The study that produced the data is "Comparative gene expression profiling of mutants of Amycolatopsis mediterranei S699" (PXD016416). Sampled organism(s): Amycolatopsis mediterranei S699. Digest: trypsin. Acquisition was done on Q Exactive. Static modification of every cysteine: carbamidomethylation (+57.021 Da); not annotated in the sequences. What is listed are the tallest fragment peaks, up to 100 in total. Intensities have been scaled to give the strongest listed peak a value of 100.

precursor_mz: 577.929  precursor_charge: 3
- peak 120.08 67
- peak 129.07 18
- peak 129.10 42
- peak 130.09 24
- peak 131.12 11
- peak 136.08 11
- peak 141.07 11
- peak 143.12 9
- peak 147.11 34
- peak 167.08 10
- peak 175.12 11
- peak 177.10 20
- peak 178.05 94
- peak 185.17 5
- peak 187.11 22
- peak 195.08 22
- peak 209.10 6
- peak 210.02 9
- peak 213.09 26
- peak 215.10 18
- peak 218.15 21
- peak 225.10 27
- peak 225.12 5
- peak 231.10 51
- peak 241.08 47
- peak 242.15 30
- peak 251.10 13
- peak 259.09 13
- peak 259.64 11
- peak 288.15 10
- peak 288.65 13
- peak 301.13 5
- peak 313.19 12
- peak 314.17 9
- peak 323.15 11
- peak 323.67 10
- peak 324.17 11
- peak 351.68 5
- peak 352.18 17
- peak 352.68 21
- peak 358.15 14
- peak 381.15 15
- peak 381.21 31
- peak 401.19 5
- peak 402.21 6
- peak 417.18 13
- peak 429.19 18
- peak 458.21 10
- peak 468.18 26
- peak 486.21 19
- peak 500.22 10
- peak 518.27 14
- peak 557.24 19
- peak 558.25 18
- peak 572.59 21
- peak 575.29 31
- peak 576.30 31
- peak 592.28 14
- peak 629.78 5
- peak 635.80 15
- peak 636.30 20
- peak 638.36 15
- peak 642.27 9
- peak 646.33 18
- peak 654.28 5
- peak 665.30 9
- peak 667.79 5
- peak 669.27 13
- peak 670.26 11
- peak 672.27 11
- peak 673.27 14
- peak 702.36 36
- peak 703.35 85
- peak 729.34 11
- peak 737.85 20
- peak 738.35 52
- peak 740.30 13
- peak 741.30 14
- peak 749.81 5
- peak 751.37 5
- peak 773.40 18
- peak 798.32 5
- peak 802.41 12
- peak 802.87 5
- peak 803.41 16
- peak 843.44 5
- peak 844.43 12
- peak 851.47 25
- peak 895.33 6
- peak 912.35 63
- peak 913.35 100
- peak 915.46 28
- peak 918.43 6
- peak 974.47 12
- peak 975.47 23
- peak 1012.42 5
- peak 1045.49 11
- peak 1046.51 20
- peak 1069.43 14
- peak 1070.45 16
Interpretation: EEGFSHAGDVGAGHYAK (99%)
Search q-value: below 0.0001; Measured neutral mass: 1730.765 Da; Residues whose order the peaks leave open: G3-A7, G8-V10
Labelled peaks: y1 (147.11) | y2 (218.15) | y3 (381.21) | y4 (518.27) | y4^2 (259.64) | y5 (575.29) | y5^2 (288.15) | y6 (646.33) | y6^2 (323.67) | y7 (703.35) | y7^2 (352.18) | y10 (974.47) | b2 (259.09) | y1-H2O (129.10) | y1-NH3 (130.09) | b2-H2O (241.08) | b6-H2O (669.27) | b7-H2O (740.30) | b9-H2O (912.35) | a2 (231.10) | internal-GAGH (323.15) | internal-GHY (358.15) | internal-HAGD (381.15) | internal-GFSH (429.19) | Imm-F (120.08) | Imm-Y (136.08)